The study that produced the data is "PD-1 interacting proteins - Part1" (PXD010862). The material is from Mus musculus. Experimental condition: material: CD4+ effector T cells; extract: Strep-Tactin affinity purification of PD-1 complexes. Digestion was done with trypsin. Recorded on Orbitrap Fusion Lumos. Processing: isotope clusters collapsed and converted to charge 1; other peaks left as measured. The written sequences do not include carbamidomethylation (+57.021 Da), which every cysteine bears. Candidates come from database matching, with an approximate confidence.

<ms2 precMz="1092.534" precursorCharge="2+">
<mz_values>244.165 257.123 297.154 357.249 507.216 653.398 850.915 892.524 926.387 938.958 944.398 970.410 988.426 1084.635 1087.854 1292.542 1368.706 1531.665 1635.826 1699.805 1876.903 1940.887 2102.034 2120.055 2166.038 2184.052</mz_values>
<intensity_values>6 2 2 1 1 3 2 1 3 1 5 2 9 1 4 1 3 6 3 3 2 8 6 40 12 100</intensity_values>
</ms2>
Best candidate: EVQQPSM[Oxidation]PVEEPAAPAQLPK, carrying a sodium ion in place of a proton (+21.982 Da) at an undetermined site
ID confidence: 0.40
Alternative assignments: none in contention
Fragment annotation: 244.165 [y2] | 357.249 [y3] | 653.398 [y6] | 892.524 [y9] | 1292.542 [b11] | 1368.706 [y13] | 1531.665 [b14] | 1635.826 [y16-64] | 1876.903 [b18-64] | 1940.887 [b18] | 2184.052 [prec]